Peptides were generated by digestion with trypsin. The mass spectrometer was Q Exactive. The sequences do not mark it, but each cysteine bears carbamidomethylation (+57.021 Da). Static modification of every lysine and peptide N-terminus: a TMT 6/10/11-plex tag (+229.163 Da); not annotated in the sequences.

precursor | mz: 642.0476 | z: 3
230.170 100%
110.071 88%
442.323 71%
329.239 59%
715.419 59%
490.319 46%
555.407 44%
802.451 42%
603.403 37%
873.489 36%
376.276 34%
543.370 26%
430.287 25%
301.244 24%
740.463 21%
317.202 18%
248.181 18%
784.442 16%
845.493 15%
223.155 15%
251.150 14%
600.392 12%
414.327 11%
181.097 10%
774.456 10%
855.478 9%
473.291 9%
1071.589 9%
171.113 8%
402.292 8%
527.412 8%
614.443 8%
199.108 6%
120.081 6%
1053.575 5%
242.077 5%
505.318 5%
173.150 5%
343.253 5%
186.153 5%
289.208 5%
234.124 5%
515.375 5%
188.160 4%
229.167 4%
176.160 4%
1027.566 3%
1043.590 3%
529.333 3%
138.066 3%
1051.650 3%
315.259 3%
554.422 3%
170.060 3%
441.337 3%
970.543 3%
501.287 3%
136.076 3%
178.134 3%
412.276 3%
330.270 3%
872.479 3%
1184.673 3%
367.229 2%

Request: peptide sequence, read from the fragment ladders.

The uncharged mass of the precursor at m/z 642.0476 (3+) is 1923.121 Da.

The y series is read from the C-terminus and starts from water plus a proton (19.018):
y1 376.276: +357.258 = K(+229.16)
y2 490.319: +114.043 = N
y3 603.403: +113.084 = L/I
y4 740.463: +137.060 = H
y? 1051.650: +311.187 = an unresolved gap
Mass difference, last y ion to MH+: 872.48 = an unresolved gap

In the b series, reading runs from the N-terminus and begins at a proton (1.007):
b1 317.202: +316.195 = S with the terminal +229.16
b2 430.287: +113.085 = L/I
b3 543.370: +113.083 = L/I
b4 600.392: +57.022 = G
b5 715.419: +115.027 = D
b6 802.451: +87.032 = S
b7 873.489: +71.038 = A
b8 970.543: +97.054 = P
b9 1071.589: +101.046 = T
b10 1184.673: +113.084 = L/I

With a calculated mass of 1923.120 Da, SLLGDSAPTLHLNK is the matched peptide. Telling L from I takes more than these masses.

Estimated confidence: 99%
Peak identities: 110.07 -> imm. H, 171.11 -> internal LG, 181.10 -> internal PT-H2O, 199.11 -> internal PT, 223.16 -> internal LH-CO, 230.17 -> cleaved tag, 251.15 -> internal LH, 289.21 -> a1, 317.20 -> b1, 376.28 -> y1, 402.29 -> a2, 412.28 -> b2-H2O, 430.29 -> b2, 473.29 -> y2-NH3, 490.32 -> y2, 515.38 -> a3, 543.37 -> b3, 600.39 -> b4, 603.40 -> y3, 715.42 -> b5, 740.46 -> y4, 774.46 -> a6, 784.44 -> b6-H2O, 802.45 -> b6, 845.49 -> a7, 855.48 -> b7-H2O, 873.49 -> b7, 970.54 -> b8, 1043.59 -> a9, 1051.65 -> y7, 1053.58 -> b9-H2O, 1071.59 -> b9, 1184.67 -> b10